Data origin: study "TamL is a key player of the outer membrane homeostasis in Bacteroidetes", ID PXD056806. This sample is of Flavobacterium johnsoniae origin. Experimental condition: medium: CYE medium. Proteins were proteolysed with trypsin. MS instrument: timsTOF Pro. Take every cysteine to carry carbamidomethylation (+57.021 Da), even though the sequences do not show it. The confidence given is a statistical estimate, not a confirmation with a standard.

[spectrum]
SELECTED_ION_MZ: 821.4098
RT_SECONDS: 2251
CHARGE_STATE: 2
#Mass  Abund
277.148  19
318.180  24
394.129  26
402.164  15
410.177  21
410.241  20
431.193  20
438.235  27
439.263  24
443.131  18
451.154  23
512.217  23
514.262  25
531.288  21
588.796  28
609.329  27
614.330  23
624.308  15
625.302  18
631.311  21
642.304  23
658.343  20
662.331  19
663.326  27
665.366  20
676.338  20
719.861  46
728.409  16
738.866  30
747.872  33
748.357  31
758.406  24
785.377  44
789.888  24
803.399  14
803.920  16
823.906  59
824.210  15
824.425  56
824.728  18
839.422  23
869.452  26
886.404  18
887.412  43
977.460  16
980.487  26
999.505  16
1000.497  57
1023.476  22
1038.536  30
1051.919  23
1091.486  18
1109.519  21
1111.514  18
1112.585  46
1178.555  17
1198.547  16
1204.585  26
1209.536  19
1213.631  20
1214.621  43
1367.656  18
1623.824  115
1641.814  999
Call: FGIKSEEADNIYQK
Confidence: strong
Mods: none; Precursor error: +0.3 ppm; Explained intensity: 49%; Bonds covered: 9 of 13; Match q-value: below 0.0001; Neutral mass: 1640.805 Da
Ions assigned: 318.180 b3; 438.235 y3; 665.366 y5; 738.866 y13-H2O++; 747.872 y13++; 748.357 b13++; 977.460 b9; 980.487 y8; 1091.486 b10; 1109.519 y9; 1178.555 y10-H2O; 1204.585 b11; 1367.656 b12; 1641.814 parent